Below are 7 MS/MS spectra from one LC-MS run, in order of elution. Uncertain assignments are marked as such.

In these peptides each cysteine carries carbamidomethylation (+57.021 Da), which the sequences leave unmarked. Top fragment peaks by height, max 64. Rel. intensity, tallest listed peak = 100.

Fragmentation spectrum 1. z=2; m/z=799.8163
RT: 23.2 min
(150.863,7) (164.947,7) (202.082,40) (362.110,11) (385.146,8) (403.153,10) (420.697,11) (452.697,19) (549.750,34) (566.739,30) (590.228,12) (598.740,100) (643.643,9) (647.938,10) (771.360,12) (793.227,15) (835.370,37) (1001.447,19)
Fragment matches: 835.370 is y7 | 598.740 is y10(2+) +PPS(ph) | 202.082 is b2 +NS | 403.153 is b4 +NS | 452.697 is y8-H3PO4(2+) | 1001.447 is y9-H3PO4 | 549.750 is y10-H3PO4(2+) | 566.739 is y10-CH4SO(2+) | 590.228 is y10-NH3(2+) | 385.146 is b4-H2O | 362.110 is internal PPS(ph)
Best candidate: NSNSPPS(ph)PSSM(ox)NQR [fairly confident]

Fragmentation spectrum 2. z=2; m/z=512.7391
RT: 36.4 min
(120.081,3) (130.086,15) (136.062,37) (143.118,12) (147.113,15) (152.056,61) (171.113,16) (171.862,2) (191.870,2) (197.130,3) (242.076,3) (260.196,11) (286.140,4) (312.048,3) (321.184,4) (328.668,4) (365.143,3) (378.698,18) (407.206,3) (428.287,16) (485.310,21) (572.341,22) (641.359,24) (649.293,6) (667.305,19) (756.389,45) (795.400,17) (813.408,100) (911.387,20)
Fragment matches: 147.113 is y1 +K | 260.196 is y2 +L | 428.287 is y4 +PA | 485.310 is y5 +G | 572.341 is y6 +S | 911.387 is y9 +GDS(ph) | 171.113 is b2 +LG | 286.140 is b3 +D | 130.086 is y1-NH3 | 641.359 is y7-H3PO4 | 321.184 is y7-H3PO4(2+) | 756.389 is y8-H3PO4 | 378.698 is y8-H3PO4(2+) | 813.408 is y9-H3PO4 | 407.206 is y9-H3PO4(2+) | 667.305 is b8-H3PO4 | 143.118 is a2
Best candidate: LGDS(ph)SGPALK [fairly confident]

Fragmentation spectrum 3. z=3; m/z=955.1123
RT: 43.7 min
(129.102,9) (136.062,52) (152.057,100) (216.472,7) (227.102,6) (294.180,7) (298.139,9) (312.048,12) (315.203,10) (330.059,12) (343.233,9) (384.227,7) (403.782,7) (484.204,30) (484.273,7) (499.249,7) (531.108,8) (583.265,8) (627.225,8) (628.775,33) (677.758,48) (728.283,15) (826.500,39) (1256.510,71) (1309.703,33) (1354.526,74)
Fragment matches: 315.203 is y3 +PAK | 1354.526 is y13 | 677.758 is y13(2+) | 728.283 is y14(2+) +T | 343.233 is b3 +KTL | 826.500 is b8 | 1309.703 is b13 | 129.102 is y1-H2O | 384.227 is y4-H3PO4 | 499.249 is y5-H3PO4 | 628.775 is y13-H3PO4(2+) | 227.102 is internal PE | 298.139 is internal APE | 484.204 is internal PEAGE | 484.273 is internal PLTTA
Best candidate: KTLPLTTAPEAGEVTPSDSGGQEDS(ph)PAK [fairly confident]

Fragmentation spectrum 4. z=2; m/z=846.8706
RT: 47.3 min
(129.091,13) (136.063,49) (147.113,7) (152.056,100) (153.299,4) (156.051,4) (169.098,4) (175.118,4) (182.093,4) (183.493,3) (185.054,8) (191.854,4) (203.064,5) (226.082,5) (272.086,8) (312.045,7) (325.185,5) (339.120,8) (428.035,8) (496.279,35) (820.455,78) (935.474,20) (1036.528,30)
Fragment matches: 147.113 is y1 +K | 496.279 is y4 +SYV | 820.455 is y7 +PQV | 935.474 is y8 +D | 1036.528 is y9 +T | 203.064 is b2 +DS | 185.054 is b2-H2O | 272.086 is b3-H3PO4 | 325.185 is internal PQV
Best candidate: DSS(ph)SSLTDPQVSYVK [doubtful]; alternatively DSSSS(ph)LTDPQVSYVK [doubtful]; alternatively DS(ph)SSSLTDPQVSYVK [doubtful]; alternatively DSSS(ph)SLTDPQVSYVK [doubtful]
The site of the modification is ambiguous.

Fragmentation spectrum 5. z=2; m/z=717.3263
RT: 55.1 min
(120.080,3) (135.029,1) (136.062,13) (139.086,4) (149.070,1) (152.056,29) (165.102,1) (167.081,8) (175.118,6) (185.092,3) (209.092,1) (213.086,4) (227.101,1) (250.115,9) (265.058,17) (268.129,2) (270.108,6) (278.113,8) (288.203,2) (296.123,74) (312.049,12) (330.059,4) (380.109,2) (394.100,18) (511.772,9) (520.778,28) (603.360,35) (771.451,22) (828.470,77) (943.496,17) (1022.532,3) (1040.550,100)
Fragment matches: 175.118 is y1 +R | 288.203 is y2 +L | 603.360 is y5 +PAF | 771.451 is y7 +PA | 828.470 is y8 +G | 943.496 is y9 +D | 1040.550 is y10 +P | 520.778 is y10(2+) | 265.058 is b2 +S(ph)P | 394.100 is b3 +E | 1022.532 is y10-H2O | 511.772 is y10-H2O(2+) | 167.081 is b2-H3PO4 | 296.123 is b3-H3PO4 | 185.092 is internal PD-CO | 209.092 is internal PE-H2O | 213.086 is internal PD | 227.101 is internal PE | 270.108 is internal PDG | 120.080 is imm. F
Best candidate: S(ph)PEPDGPAPAFLR [confident]

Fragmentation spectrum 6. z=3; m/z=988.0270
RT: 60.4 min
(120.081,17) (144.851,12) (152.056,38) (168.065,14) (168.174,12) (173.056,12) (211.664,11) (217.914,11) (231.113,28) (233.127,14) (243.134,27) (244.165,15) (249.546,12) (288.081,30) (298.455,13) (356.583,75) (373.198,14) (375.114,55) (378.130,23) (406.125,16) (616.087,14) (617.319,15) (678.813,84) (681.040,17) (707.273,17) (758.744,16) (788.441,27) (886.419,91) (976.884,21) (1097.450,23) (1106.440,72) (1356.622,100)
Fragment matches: 244.165 is y2 +PK | 886.419 is y7 | 173.056 is b2 +DG | 288.081 is b3 +D | 375.114 is b4 +S | 788.441 is y7-H3PO4 | 1106.440 is y18-H3PO4(2+) | 120.081 is imm. F
Best candidate: DGDSYDPYDFS(ph)DTEEEMPQVHT(ph)PK [doubtful]; alternatively DGDSYDPY(ph)DFSDTEEEMPQVHT(ph)PK [doubtful]; alternatively DGDSYDPYDFSDT(ph)EEEMPQVHT(ph)PK [doubtful]
The site of the modification is ambiguous.

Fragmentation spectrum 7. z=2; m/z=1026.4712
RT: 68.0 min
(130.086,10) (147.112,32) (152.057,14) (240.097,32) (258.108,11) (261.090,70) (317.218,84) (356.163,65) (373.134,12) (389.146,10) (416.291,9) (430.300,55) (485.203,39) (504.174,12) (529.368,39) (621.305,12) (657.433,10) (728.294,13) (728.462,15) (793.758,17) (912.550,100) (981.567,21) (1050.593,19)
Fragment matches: 147.112 is y1 +K | 317.218 is y3 +GL | 430.300 is y4 +I | 529.368 is y5 +V | 657.433 is y6 +Q | 728.462 is y7 +A | 912.550 is y9 +PS | 356.163 is b3 +(pyro)-QLM | 485.203 is b4 +E | 728.294 is b6 +QD | 130.086 is y1-NH3 | 981.567 is y10-H3PO4 | 240.097 is internal EQ-H2O | 258.108 is internal EQ | 261.090 is internal ME | 373.134 is internal EQD | 389.146 is internal MEQ | 504.174 is internal MEQD
Best candidate: (pyro)-QLMEQDASSS(ph)PSAQVIGLK [fairly confident]; alternatively (pyro)-QLMEQDAS(ph)SSPSAQVIGLK [doubtful]
The site of the modification is ambiguous.

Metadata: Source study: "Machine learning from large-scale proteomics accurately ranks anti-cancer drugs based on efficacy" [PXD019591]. Taxonomy: Homo sapiens. Experimental condition: material: cancer cell line. Proteins were cut into peptides with trypsin. Mass spectrometer used: Q Exactive Plus.